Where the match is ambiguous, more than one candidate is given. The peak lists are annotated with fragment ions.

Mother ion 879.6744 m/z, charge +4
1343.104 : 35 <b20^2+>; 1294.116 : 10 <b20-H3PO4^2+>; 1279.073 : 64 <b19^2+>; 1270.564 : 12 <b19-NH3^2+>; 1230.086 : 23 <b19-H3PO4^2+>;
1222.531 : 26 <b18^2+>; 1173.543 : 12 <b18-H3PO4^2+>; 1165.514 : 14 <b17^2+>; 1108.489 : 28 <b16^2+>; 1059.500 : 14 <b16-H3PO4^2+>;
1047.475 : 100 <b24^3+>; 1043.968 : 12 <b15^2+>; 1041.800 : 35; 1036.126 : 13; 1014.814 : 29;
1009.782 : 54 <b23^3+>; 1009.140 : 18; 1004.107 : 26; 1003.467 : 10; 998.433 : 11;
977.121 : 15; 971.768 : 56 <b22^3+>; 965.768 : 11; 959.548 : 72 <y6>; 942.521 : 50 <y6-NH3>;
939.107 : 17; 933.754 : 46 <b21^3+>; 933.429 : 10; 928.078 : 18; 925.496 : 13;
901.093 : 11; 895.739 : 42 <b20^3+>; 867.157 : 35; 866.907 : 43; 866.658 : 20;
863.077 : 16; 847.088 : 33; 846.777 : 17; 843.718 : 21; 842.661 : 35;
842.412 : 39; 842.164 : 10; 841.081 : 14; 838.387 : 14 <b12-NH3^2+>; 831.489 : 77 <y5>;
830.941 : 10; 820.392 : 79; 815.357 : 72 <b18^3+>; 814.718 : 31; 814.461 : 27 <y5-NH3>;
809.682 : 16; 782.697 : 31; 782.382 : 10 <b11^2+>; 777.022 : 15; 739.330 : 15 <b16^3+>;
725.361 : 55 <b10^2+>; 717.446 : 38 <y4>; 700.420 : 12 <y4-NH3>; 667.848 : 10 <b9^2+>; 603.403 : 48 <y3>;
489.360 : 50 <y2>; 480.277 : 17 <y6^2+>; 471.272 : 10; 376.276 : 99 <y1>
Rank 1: [TMT6plex]-NRNNQHNLNDNES[Phospho]NLENNIQNNNIK[TMT6plex]
How sure: 99%
Lower-ranked matches: none
Mods: a TMT 6/10/11-plex tag on the N-terminus, phosphorylation on S13 and a TMT 6/10/11-plex tag on K25
Bonds covered: 13 of 24
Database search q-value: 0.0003
Protein's organism: Plasmodium falciparum
Precursor neutral mass: 3514.668 Da
Order taken from the database: N1-N9, E12-L15

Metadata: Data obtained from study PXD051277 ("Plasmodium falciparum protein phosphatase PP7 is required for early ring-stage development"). This one is from Plasmodium falciparum 3D7. Recorded for this sample: strain: 3D7 DiCre PP7-HA:loxP; material: schizonts (saponin-lysed parasite pellet); medium: RPMI 1640 with Albumax II in human erythrocytes; extract: SMOAC phosphopeptide enrichment, basic reversed-phase fractionation; tmt channels: vehicle (DMSO) vs rapamycin-induced PP7 disruption, 5 each; fraction: fraction 4. enzyme=trypsin. Tandem mass spectra were obtained on Orbitrap Eclipse by means of CID fragmentation.